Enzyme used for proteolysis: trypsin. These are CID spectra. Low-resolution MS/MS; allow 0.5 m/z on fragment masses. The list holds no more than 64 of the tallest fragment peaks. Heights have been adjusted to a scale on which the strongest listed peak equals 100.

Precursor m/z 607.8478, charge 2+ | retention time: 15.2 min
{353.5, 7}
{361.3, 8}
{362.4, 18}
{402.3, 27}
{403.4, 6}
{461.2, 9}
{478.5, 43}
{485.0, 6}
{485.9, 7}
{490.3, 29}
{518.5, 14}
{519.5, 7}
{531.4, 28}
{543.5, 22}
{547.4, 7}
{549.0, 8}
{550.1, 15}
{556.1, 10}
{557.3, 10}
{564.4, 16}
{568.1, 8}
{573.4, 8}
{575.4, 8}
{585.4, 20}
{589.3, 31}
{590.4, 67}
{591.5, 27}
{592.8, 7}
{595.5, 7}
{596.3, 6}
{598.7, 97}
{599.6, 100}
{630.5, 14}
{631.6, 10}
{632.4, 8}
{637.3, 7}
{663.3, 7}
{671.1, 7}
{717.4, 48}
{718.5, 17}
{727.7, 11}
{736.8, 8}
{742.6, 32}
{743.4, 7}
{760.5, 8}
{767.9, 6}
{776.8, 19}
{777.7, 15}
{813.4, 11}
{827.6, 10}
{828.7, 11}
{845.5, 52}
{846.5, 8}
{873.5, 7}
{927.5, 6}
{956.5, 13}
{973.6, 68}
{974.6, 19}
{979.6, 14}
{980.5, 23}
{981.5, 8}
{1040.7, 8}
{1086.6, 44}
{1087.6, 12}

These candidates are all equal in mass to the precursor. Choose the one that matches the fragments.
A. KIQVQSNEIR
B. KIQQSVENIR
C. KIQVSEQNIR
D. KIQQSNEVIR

Pick B, KIQQSVENIR. Count of matched b and y ions: 7 for A, 12 for B, 9 for C and 10 for D.

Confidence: almost certain
Ion assignments: parent-H2O^2+ = 598.7, y8 = 973.6, y7 = 845.5, y6 = 717.4, y9 = 1086.6, y4 = 531.4, y3 = 402.3, b5 = 585.4, y8 isotope = 974.6, y6 isotope = 718.5, y5 = 630.5, y8-NH3 = 956.5, y9 isotope = 1087.6, b7 = 813.4, b9 = 1040.7, y7 isotope = 846.5, y3 isotope = 403.4, b8 = 927.5